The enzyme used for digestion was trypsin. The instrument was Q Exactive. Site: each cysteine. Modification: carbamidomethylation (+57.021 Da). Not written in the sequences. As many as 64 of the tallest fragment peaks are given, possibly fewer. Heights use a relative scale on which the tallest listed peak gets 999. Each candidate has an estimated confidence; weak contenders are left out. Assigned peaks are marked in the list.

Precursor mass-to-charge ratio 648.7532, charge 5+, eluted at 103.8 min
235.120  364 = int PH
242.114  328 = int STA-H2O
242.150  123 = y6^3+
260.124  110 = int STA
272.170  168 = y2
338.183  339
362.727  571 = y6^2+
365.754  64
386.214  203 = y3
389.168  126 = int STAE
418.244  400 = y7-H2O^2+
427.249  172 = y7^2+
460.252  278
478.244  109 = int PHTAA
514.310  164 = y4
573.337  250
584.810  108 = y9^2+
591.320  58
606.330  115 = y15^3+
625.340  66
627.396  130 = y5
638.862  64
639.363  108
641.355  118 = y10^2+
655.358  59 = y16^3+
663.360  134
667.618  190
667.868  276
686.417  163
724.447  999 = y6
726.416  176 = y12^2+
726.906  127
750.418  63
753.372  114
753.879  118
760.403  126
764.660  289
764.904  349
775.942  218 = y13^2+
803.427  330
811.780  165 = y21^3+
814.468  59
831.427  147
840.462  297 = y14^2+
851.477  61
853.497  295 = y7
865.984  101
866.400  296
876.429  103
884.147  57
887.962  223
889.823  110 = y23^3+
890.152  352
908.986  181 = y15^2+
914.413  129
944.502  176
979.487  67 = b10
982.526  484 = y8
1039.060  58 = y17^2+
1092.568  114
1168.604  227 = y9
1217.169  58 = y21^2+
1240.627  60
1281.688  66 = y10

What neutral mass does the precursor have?
It is 3238.730 Da, since (m/z − 1.00728) × 5 gives that value.

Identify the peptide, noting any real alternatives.
* ALSTAEPHTAALLFHEVGLLWEEPLKNPR [98%]

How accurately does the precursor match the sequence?
Calculated m/z 648.7501 implies an error of +4.9 ppm.